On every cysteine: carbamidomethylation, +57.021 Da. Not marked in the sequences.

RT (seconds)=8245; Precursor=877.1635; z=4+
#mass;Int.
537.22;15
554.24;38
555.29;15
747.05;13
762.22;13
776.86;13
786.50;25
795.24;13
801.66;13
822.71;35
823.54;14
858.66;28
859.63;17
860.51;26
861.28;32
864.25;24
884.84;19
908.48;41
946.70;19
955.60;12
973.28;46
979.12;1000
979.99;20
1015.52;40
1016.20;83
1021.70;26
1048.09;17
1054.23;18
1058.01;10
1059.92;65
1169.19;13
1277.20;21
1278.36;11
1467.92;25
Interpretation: ESLNQPDAADELEQHIYSMIEHGQTTADLGGK[Label:13C(6)15N(2)]
Confidence: 90%
Calculated mass: 3504.6195 Da
Neutral mass: 3504.625 Da
Marked peaks: 979.12 y27^3, 1016.20 y28-17^3, 554.24 b5-18, 822.71 y22^3, 858.66 y16^2, 1467.92 y27^2, 555.29 b5-18 iso1

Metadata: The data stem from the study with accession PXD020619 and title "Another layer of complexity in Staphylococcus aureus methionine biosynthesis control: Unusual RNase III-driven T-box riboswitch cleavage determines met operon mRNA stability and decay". The material is from Staphylococcus aureus subsp. aureus str. Newman. enzyme=trypsin. The fragments were produced by CID. Fragment m/z values are accurate only to about 0.5.